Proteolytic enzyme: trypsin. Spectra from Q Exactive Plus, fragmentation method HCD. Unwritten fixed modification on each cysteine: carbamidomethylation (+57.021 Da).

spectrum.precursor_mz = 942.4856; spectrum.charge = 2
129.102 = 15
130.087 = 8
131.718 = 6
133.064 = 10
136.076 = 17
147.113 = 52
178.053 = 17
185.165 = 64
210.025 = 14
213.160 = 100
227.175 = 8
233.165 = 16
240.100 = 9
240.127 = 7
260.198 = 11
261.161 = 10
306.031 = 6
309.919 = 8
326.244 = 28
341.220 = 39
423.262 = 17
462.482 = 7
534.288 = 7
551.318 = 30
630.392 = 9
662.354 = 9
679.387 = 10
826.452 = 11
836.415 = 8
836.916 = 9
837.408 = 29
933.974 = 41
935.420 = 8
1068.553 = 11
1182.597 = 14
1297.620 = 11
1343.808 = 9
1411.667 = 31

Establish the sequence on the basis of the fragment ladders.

Since the precursor at m/z 942.4856 has charge 2+, its neutral mass is 1882.957 Da.

y ladder (C-terminus first), start = water + proton (19.018):
y1 147.113: +128.095 = K
y2 260.198: +113.085 = L/I
y3 423.262: +163.064 = Y
y4 551.318: +128.056 = Q
y5 679.387: +128.069 = Q
y6 826.452: +147.065 = F
y8 1068.553: +242.101 = a gap that could be N + Q
y9 1182.597: +114.044 = N
y10 1297.620: +115.023 = D
y11 1411.667: +114.047 = N
Remaining mass between the last y ion and MH+: 472.30 = residues left unassigned

Beginning at a proton (1.007), read the b ions from the N-terminus:
b2 213.160: +212.153 = a gap that could be L/I + V
b3 326.244: +113.084 = L/I

Between the cleavages of b 326.244 and y 1411.667, by the precursor mass: 147.06 = F

What the steps support is <212.153>LFNDN<242.101>FQQYLK; they leave the rest open. I and L are not distinguished.

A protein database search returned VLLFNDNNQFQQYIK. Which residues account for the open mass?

212.153: VL, 212.152 by calculation
242.101: NQ, 242.102 by calculation
Peptide mass: 1882.958 Da (calculated).

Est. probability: 0.99
What each peak is: y1 = 147.113; y2 = 260.198; y3 = 423.262; y4 = 551.318; y5 = 679.387; y6 = 826.452; y8 = 1068.553; y9 = 1182.597; y10 = 1297.620; y11 = 1411.667; y13++ = 836.415; b2 = 213.160; b3 = 326.244; y1-H2O = 129.102; y1-NH3 = 130.087; y4-NH3 = 534.288; y5-NH3 = 662.354; a2 = 185.165; prec-NH3++ = 933.974; internal-LL = 227.175; internal-LF-CO = 233.165; internal-LF = 261.161; immonium Y = 136.076; y13++ M+1 = 836.916